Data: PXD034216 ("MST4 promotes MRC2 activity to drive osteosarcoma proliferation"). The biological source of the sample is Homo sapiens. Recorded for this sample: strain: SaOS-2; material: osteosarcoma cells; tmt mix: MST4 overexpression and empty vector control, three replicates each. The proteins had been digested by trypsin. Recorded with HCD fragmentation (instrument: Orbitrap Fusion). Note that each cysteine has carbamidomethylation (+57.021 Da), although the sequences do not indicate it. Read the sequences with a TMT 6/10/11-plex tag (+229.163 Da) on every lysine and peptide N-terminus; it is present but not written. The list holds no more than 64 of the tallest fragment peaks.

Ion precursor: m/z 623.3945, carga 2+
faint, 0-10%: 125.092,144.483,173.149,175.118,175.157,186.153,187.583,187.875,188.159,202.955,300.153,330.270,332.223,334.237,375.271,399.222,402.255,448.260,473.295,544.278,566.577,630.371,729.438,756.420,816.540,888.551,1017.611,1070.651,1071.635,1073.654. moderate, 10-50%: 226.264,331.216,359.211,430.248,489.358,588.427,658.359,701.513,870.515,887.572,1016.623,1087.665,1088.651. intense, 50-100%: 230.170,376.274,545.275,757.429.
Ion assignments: 230.170 -> whole tag; 300.153 -> internal ADI; 331.216 -> a1; 359.211 -> b1; 376.274 -> y1; 399.222 -> internal ADIV; 402.255 -> a2; 430.248 -> b2; 489.358 -> y2; 545.275 -> b3; 588.427 -> y3; 658.359 -> b4; 701.513 -> y4; 729.438 -> a5; 757.429 -> b5; 816.540 -> y5; 870.515 -> b6; 887.572 -> y6
Best hit: EADIVIK [confident, 99%]
Elemental formula: C51[13C]8H102N10[15N]2O16; Theoretical neutral mass: 1244.7746 Da; Matched intensity: 77%; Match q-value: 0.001; Protein: RNA polymerase II-associated protein 3 (RPAP3, Q9H6T3); Stretches of unproven order: none